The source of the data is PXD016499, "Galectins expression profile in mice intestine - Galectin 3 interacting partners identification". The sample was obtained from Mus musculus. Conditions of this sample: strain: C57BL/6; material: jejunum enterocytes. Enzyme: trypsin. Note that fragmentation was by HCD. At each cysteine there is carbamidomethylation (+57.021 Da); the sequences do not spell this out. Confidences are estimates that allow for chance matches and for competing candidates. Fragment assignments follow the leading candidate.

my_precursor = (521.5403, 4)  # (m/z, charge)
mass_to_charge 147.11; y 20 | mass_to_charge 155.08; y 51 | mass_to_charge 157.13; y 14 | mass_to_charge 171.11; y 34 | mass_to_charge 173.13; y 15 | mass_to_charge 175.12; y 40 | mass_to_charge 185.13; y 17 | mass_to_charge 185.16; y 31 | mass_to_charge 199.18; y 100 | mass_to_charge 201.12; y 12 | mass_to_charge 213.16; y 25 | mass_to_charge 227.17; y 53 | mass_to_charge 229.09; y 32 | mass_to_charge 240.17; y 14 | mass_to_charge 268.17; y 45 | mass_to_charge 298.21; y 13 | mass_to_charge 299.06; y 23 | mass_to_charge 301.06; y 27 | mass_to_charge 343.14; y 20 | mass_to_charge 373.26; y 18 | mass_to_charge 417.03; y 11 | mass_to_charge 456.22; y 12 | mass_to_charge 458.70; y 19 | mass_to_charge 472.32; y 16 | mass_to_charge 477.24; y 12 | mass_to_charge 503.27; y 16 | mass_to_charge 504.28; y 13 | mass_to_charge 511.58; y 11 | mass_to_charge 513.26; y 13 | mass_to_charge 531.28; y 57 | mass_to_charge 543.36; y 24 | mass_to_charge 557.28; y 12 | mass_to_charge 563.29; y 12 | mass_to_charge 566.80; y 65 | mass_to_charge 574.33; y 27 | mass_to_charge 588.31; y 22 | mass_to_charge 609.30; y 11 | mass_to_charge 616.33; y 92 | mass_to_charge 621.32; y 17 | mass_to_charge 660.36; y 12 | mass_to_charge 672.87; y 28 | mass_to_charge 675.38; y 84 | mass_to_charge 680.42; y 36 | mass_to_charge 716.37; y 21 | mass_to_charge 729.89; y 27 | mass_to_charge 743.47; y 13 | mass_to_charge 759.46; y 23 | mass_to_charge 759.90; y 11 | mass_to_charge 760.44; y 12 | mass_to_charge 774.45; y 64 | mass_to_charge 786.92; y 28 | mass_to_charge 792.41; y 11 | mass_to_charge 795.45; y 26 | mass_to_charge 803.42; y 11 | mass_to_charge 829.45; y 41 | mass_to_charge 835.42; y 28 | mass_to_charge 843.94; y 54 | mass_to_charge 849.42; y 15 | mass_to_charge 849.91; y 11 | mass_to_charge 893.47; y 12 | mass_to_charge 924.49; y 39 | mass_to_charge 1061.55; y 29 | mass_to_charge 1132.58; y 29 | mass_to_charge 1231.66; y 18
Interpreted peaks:
ion	m/z
a2	199.18
y11^2+	616.33
y10^2+	566.80
y9^2+	531.28
y15^2+	843.94
b2	227.17
y1	175.12
y8	924.49
y6	680.42
int. AV	171.11
int. NN	229.09
int. IV-CO	185.16
y9	1061.55
y10	1132.58
y15-NH3^2+	835.42
y12^2+	672.87
y14^2+	786.92
y13^2+	729.89
y7	795.45
int. IV	213.16
y5	543.36
int. NNN	343.14
y11	1231.66
y3	373.26
int. LA	185.13
y4	472.32
int. LA-CO	157.13
b3	298.21
int. NNNI	456.22
y16^2+	893.47
Hits:
* ILAVNNNIVAHEDHAVVVR [99%]
Calculated monoisotopic mass: 2082.1334 Da; Error: -0.6 ppm; Matched intensity: 58%; Bonds covered: 16 of 18; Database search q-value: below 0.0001; Neutral mass: 2082.132 Da